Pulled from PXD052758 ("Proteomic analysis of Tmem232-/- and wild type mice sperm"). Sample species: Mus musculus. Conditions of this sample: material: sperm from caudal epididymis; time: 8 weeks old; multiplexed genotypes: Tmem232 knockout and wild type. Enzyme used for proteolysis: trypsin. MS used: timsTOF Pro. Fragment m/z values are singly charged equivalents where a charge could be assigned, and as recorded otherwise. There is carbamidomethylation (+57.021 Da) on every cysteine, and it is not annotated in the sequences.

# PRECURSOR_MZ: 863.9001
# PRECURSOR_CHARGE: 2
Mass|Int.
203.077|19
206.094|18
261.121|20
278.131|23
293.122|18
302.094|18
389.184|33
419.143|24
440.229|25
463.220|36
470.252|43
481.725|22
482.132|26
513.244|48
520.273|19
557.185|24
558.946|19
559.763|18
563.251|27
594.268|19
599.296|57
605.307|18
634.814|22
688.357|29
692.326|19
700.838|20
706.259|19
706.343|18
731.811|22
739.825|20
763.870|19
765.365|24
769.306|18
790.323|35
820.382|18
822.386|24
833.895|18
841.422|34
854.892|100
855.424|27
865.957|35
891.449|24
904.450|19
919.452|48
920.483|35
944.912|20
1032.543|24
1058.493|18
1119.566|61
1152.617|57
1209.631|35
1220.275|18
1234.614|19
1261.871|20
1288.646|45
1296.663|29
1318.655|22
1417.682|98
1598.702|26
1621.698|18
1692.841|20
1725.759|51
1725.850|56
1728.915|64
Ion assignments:
470.252 → y3
599.296 → y4
841.422 → y6
1152.617 → y9
1209.631 → y10
1296.663 → y11
706.343 → y12(2+)
763.870 → y13(2+)
463.220 → y7-17(2+)
557.185 → b6-18
854.892 → p-18(2+)
Match: EADDSGPLTELEHWK
Conf.: 99%
Modifications: none; Calculated mass: 1725.7846 Da; Precursor error: +0.6 ppm; Explained intensity: 23%; Bond coverage: 8 of 14; From protein: Dynein axonemal heavy chain 8 (Dnah8, Q91XQ0); Protein positions: 409-423; Species: Mus musculus; Residues whose order the peaks leave open: E1-A2, P7-T9, E10-L11, H13-K15